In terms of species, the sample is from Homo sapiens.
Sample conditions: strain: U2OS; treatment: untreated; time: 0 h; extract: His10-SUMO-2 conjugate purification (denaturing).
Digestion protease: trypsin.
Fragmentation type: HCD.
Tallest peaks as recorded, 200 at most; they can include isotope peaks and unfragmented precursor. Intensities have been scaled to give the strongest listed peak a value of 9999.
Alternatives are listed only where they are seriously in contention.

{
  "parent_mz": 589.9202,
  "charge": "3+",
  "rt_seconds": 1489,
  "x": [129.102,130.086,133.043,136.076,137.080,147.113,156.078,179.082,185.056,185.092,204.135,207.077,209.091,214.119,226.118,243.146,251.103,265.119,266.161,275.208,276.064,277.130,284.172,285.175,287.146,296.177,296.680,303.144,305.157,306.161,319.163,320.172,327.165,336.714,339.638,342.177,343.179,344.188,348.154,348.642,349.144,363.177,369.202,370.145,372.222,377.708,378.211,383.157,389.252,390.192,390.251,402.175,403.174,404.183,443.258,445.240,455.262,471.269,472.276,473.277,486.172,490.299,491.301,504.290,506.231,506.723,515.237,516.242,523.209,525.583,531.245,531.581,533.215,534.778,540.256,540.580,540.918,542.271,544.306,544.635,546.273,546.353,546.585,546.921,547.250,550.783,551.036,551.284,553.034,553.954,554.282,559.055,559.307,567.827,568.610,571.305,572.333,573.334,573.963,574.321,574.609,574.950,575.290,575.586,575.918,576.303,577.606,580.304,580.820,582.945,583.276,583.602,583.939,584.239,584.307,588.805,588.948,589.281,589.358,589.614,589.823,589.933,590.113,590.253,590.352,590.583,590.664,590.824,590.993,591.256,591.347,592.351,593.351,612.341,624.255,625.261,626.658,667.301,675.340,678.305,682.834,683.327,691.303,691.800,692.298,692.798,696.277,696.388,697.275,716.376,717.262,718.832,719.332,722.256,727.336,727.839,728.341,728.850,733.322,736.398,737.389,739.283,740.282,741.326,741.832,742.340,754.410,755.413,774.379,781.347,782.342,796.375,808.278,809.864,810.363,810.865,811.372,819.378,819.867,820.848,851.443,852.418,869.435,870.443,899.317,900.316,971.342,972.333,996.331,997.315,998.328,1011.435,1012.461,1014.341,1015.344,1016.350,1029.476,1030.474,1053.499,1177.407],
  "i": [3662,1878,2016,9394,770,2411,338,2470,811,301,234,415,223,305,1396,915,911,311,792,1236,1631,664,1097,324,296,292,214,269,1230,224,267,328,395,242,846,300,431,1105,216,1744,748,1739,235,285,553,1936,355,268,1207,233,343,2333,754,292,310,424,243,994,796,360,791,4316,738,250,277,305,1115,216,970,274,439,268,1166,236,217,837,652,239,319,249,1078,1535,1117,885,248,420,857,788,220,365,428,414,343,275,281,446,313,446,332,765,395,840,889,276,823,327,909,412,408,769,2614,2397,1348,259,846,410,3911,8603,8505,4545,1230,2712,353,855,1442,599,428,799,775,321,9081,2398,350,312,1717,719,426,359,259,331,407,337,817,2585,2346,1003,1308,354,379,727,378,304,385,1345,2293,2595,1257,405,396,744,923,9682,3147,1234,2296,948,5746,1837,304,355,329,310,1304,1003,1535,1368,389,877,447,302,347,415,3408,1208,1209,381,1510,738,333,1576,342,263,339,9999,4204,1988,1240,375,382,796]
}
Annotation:
147.113	y1 +K
275.208	y2 +K
389.252	y3 +N
490.299	y4 +T
296.177	y5++ +T
754.410	y6 +Y
377.708	y6++
869.435	y7 +D
1029.476	y8 +C(+57.02)
515.237	y8++
781.347	y12++
207.077	b1 +(+43.01)-Y
363.177	b2 +R
523.209	b3 +C(+57.02)
624.255	b4 +T
739.283	b5 +D
370.145	b5++
899.317	b6 +C(+57.02)
1014.341	b7 +D
1177.407	b8 +Y
129.102	y1-H2O
130.086	y1-NH3
372.222	y3-NH3
573.334	y5-H2O
574.321	y5-NH3
736.398	y6-H2O
737.389	y6-NH3
852.418	y7-NH3
506.231	y8-H2O++
506.723	y8-NH3++
722.256	b5-NH3
996.331	b7-H2O
997.315	b7-NH3
179.082	a1
584.239	precursor-NH3+++
243.146	int. NK
265.119	int. YT
276.064	int. DC(+57.02)
445.240	int. TTNK
533.215	int. RC(+57.02)TD
133.043	imm(C(cam))
136.076	imm(Y)
137.080	imm(Y) 13C
296.680	y5++ 13C
378.211	y6++ 13C
491.301	y4 13C
625.261	b4 13C
740.282	b5 13C
755.413	y6 13C
870.443	y7 13C
900.316	b6 13C
1015.344	b7 13C
1016.350	b7 13C2
1030.474	y8 13C
Peptide candidates:
- (+43.01)-YRC(+57.02)TDC(+57.02)DYTTNKK, probability 0.99
Theoretical neutral mass: 1766.7352 Da | Mass error: +2.0 ppm | Matched intensity: 42% | Protein: Zinc finger X-chromosomal protein (ZFX, P17010) | Protein positions: 456-468 | Precursor neutral mass: 1766.739 Da